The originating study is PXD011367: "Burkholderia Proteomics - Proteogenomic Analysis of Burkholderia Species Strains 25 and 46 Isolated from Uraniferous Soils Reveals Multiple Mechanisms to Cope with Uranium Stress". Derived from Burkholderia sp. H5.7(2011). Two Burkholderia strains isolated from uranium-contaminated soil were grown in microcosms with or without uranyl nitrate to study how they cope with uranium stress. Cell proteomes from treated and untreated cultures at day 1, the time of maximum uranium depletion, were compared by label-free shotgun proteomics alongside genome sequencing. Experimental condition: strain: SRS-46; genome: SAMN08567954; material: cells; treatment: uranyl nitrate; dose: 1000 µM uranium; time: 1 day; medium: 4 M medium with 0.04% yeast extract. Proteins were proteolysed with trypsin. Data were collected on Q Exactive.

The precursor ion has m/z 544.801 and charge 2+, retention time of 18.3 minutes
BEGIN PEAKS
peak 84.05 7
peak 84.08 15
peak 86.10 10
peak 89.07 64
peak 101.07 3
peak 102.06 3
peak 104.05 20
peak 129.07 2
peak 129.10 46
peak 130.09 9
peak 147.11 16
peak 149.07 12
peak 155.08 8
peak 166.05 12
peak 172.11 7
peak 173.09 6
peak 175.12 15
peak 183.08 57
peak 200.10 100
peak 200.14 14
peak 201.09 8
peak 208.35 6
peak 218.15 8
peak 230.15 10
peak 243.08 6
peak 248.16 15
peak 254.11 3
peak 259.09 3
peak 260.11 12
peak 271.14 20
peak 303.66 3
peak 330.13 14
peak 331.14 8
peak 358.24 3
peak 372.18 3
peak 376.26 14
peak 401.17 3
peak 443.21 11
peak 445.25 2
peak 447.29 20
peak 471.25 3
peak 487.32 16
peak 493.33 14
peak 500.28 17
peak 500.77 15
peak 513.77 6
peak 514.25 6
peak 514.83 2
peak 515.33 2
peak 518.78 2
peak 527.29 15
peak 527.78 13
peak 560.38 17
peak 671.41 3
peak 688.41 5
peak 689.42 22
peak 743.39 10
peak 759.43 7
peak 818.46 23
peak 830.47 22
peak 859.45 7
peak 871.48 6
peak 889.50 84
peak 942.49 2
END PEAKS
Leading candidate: AQAEEIAKTK
Match confidence: confident
Theoretical neutral mass: 1087.5873 Da | Share of listed intensity explained: 64% | Bonds covered: 8 of 9 | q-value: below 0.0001 | Observed mass: 1087.587 Da | Order not shown by the fragments: A1-Q2
Matched peaks:
BEGIN PEAKS
peak 84.05 7 = imm E-H2O
peak 84.08 15 = imm K-NH3
peak 86.10 10 = imm L/I
peak 89.07 64 = unassigned
peak 101.07 3 = imm Q
peak 102.06 3 = imm E
peak 104.05 20 = unassigned
peak 129.07 2 = unassigned
peak 129.10 46 = y1-H2O
peak 130.09 9 = y1-NH3
peak 147.11 16 = y1
peak 149.07 12 = unassigned
peak 155.08 8 = unassigned
peak 166.05 12 = unassigned
peak 172.11 7 = a2
peak 173.09 6 = internal-AE-CO
peak 175.12 15 = unassigned
peak 183.08 57 = b2-NH3
peak 200.10 100 = b2
peak 200.14 14 = unassigned
peak 201.09 8 = internal-AE
peak 208.35 6 = unassigned
peak 218.15 8 = unassigned
peak 230.15 10 = y2-H2O
peak 243.08 6 = unassigned
peak 248.16 15 = y2
peak 254.11 3 = b3-NH3
peak 259.09 3 = internal-EE
peak 260.11 12 = unassigned
peak 271.14 20 = b3
peak 303.66 3 = unassigned
peak 330.13 14 = internal-AEE
peak 331.14 8 = unassigned
peak 358.24 3 = y3-H2O
peak 372.18 3 = internal-EEI
peak 376.26 14 = y3
peak 401.17 3 = unassigned
peak 443.21 11 = internal-AEEI
peak 445.25 2 = unassigned
peak 447.29 20 = y4
peak 471.25 3 = unassigned
peak 487.32 16 = unassigned
peak 493.33 14 = unassigned
peak 500.28 17 = y9-H2O(2+)
peak 500.77 15 = y9-NH3(2+)
peak 513.77 6 = unassigned
peak 514.25 6 = unassigned
peak 514.83 2 = unassigned
peak 515.33 2 = unassigned
peak 518.78 2 = unassigned
peak 527.29 15 = unassigned
peak 527.78 13 = unassigned
peak 560.38 17 = y5
peak 671.41 3 = y6-H2O
peak 688.41 5 = unassigned
peak 689.42 22 = y6
peak 743.39 10 = unassigned
peak 759.43 7 = unassigned
peak 818.46 23 = y7
peak 830.47 22 = unassigned
peak 859.45 7 = unassigned
peak 871.48 6 = y8-H2O
peak 889.50 84 = y8
peak 942.49 2 = b9
END PEAKS